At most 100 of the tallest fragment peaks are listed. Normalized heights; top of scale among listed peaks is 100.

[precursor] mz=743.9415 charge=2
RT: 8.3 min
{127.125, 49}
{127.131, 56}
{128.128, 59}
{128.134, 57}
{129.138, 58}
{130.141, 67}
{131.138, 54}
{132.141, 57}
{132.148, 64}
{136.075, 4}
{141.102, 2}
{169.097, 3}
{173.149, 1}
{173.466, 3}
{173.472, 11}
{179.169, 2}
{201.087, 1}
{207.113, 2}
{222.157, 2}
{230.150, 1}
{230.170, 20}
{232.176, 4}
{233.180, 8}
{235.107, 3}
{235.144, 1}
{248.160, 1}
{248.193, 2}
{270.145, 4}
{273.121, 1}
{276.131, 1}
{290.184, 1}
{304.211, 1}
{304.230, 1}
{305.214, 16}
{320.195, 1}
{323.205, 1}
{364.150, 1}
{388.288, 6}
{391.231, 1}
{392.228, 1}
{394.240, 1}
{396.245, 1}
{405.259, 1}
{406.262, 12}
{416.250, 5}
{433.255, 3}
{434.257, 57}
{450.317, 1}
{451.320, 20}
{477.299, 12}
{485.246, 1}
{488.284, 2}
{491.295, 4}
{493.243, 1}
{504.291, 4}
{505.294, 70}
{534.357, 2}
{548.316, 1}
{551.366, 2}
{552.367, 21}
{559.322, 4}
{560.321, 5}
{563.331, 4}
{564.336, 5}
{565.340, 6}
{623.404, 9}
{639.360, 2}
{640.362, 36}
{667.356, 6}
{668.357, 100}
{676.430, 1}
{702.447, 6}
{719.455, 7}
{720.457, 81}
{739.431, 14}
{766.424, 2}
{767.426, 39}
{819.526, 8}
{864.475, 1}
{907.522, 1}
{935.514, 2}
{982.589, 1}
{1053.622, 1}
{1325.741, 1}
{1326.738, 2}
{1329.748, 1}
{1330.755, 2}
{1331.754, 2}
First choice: (itraq8)-EAYVPATK(itraq8) (99%)
PTMs: an iTRAQ 8-plex tag on the N-terminus and an iTRAQ 8-plex tag on K8 | Calculated monoisotopic mass: 1485.8653 Da | Mass error: +2.1 ppm | Bonds covered: 7 of 7 | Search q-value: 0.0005 | Source protein: Suppressor protein STM1 (STM1, P39015) | Taxon: Saccharomyces cerevisiae | Neutral mass: 1485.868 Da
Ions assigned:
451.320: y1
552.367: y2
623.404: y3
720.457: y4
819.526: y5
982.589: y6
1053.622: y7
434.257: b1
505.294: b2
668.357: b3
767.426: b4
864.475: b5
935.514: b6
534.357: y2-H2O
702.447: y4-H2O
406.262: a1
477.299: a2
640.362: a3
739.431: a4
907.522: a6
141.102: PA-CO internal
169.097: PA internal
207.113: AY-CO internal
235.107: AY internal
270.145: PAT internal
136.075: immonium Y
305.214: whole tag

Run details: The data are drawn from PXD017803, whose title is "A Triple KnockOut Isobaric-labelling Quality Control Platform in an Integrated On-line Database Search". The sample is from Saccharomyces cerevisiae. Yeast digests labelled with TMTpro following the SL-TMT protocol; analysed on Orbitrap Fusion/Fusion Lumos by real-time search SPS-MS3 or high-resolution MS2. Digest: trypsin. For these spectra the fragmentation method was HCD.